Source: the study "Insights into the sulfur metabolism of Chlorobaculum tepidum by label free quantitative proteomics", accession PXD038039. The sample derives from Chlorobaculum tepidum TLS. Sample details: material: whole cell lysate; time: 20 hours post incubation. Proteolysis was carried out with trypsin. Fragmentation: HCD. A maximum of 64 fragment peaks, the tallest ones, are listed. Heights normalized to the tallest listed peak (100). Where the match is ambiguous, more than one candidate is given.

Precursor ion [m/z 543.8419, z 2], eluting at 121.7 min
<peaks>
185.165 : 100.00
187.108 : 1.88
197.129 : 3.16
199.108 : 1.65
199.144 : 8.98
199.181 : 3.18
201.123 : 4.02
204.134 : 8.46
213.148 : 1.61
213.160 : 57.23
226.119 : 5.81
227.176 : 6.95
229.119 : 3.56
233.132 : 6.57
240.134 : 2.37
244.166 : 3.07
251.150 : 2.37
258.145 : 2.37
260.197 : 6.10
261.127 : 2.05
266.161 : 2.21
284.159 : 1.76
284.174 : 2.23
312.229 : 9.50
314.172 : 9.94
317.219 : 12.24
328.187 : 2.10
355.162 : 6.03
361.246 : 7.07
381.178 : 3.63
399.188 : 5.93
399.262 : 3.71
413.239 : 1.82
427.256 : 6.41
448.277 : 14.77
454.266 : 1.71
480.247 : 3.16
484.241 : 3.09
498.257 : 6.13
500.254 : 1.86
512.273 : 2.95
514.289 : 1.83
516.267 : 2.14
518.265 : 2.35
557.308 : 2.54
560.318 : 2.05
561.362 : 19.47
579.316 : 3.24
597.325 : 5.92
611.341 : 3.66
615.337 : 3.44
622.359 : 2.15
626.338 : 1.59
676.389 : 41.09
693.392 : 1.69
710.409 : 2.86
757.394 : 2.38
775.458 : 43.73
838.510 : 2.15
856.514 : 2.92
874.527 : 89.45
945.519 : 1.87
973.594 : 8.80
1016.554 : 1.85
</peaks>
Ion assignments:
ion	m/z
y2+ +IK	260.197
y3+ +T	361.246
y4+ +S	448.277
y5+ +I	561.362
y6+ +D	676.389
y7+ +V	775.458
y8+ +V	874.527
y9+ +V	973.594
b2+ +LV	213.160
b3+ +V	312.229
y8-H2O+	856.514
a2+	185.165
internal-VV	199.144
internal-IS	201.123
internal-DI	229.119
internal-VVD	314.172
internal-VDI	328.187
internal-VVVD	413.239
internal-VVDI	427.256
Matches: {"LVVVDISTIK": "99%"}
Modified residues: none; Formula: C50H91N11O15; Calculated mass: 1085.6696 Da; Precursor mass error: -0.3 ppm; Share of listed intensity explained: 74%; Bond coverage: 8 of 9; Protein: Peptide deformylase (def, Q8KCG7); Organism: Chlorobaculum tepidum; Residues the ladder does not order: I9-K10
Probably co-isolated: M(ox)LGVTPAAVSQYLHK, 3+, precursor 544.29. Ions: b2+ 261.127, y2+ 284.174, b5+ 518.265, y4+ 560.318, b8+ 757.394, y8+ 945.519, y9+ 1016.554